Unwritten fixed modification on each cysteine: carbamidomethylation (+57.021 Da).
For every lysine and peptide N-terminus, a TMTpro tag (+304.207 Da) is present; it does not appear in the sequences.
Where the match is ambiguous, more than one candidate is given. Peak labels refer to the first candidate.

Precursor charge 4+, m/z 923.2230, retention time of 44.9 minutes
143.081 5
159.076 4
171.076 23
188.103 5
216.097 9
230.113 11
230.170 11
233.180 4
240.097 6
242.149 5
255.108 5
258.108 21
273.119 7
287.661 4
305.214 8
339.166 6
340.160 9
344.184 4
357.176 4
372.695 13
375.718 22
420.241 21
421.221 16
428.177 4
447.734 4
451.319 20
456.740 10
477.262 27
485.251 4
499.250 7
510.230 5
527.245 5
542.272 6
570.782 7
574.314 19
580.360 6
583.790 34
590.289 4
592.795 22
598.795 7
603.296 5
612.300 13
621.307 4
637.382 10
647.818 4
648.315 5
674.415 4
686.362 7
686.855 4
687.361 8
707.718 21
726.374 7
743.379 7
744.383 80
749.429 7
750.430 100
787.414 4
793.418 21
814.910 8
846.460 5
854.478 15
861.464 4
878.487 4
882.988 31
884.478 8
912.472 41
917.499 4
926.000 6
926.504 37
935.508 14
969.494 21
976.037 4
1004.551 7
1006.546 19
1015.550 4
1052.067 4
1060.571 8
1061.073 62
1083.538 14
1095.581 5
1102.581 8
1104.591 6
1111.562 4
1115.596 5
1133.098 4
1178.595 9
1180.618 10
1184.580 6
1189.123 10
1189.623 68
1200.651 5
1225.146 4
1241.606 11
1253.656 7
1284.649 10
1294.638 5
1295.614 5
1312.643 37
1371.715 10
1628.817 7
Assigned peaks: 143.081 [internal P(ox)G-CO], 159.076 [internal TG], 171.076 [internal P(ox)G], 188.103 [internal NT-CO], 216.097 [internal NT], 230.113 [internal TGA], 240.097 [internal P(ox)GS-H2O], 255.108 [internal GNT-H2O], 258.108 [internal P(ox)GS], 273.119 [internal GNT], 305.214 [intact tag], 339.166 [internal P(ox)GPA], 340.160 [internal PAGN], 357.176 [internal SP(ox)GV], 375.718 [y4^2], 420.241 [b1], 428.177 [internal QP(ox)GE], 451.319 [y1], 477.262 [b2], 510.230 [internal P(ox)GPAGN], 527.245 [internal P(ox)GSP(ox)GV], 574.314 [b3], 580.360 [y2], 637.382 [y3], 674.415 [internal SGPK], 687.361 [b4], 707.718 [y16^3], 726.374 [b5-H2O], 744.383 [b5], 750.430 [y4], 793.418 [y19^3], 854.478 [y11^2], 861.464 [y5-NH3], 878.487 [y5], 882.988 [y12^2], 884.478 [a7], 912.472 [b7], 917.499 [y6-H2O], 926.504 [y13^2], 935.508 [y6], 969.494 [b8], 976.037 [y14^2], 1004.551 [y15^2], 1006.546 [y7], 1052.067 [y16-H2O^2], 1061.073 [y16^2], 1083.538 [b9], 1095.581 [y17-H2O^2], 1104.591 [y17^2], 1133.098 [y18^2], 1178.595 [y9], 1180.618 [y19-H2O^2], 1184.580 [b10], 1189.623 [y19^2], 1225.146 [y20^2], 1241.606 [b11], 1253.656 [y21^2], 1284.649 [a12], 1294.638 [b12-H2O], 1295.614 [b12-NH3], 1312.643 [b12]
Leading candidate: DGPP(ox)GPAGNTGAP(ox)GSP(ox)GVSGPKGDAGQP(ox)GEK
Estimated confidence: probable
Competing matches: -
Chemical formula: C137[13C]21H252N38[15N]6O56 | Theoretical neutral mass: 3688.8750 Da | Precursor error: -3.3 ppm | Share of listed intensity explained: 76% | Bonds covered: 27 of 30 | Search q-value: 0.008 | Organism: Homo sapiens | Stretches of unproven order: P6-A7, P21-K22, G23-D24

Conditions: The sample material stems from Homo sapiens. Enzyme used for proteolysis: trypsin. The measurements used Orbitrap Exploris 480 as the mass spectrometer and HCD for fragmentation.